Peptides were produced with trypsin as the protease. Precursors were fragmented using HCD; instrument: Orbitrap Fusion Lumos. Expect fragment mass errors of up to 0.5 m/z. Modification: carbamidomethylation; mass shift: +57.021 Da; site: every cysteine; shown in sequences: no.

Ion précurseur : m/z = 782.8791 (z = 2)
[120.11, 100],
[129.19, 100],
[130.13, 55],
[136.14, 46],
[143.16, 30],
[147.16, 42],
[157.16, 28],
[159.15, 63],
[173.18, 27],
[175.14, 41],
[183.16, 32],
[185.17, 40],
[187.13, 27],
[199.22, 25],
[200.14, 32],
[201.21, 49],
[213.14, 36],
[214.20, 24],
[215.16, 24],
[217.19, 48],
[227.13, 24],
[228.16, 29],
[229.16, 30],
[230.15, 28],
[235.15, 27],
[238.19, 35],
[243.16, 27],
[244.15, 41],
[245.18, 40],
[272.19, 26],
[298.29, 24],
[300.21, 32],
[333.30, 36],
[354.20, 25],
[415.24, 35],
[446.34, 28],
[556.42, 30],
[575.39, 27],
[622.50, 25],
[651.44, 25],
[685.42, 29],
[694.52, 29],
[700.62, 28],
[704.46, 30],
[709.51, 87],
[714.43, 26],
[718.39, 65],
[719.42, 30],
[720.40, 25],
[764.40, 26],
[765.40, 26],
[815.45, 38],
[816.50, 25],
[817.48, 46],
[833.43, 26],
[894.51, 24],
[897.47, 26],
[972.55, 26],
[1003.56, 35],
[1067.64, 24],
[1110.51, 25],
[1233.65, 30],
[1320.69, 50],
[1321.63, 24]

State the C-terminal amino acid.
Lysine, i.e. K.

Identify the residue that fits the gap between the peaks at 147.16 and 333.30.
Gap: 186.14 | Match: tryptophan (W) | Residue mass: 186.08

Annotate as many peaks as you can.
129.19 = y1-18 | 709.51 = y12(2+) | 159.15 = imm. W | 1320.69 = y11 | 217.19 = a2 | 817.48 = y6 | 147.16 = y1 | 333.30 = y2 | 1003.56 = y8 | 1233.65 = y10 | 704.46 = y5 | 228.16 = b2-17 | 446.34 = y3 | 700.62 = y12-18(2+) | 575.39 = y4 | 972.55 = b9-18 | 833.43 = a8 | 227.13 = b2-18 | 1321.63 = y11+i

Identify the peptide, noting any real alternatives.
FPSDDSVLEELWK [secure, 99%]

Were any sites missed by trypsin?
No missed sites.

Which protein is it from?
Dipeptidyl peptidase 3 (A0A913WP33), residues 712 to 724.

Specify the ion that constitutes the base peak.
m/z 129.19 = y1-18; the last residue (K), charge 1+ after loss of water.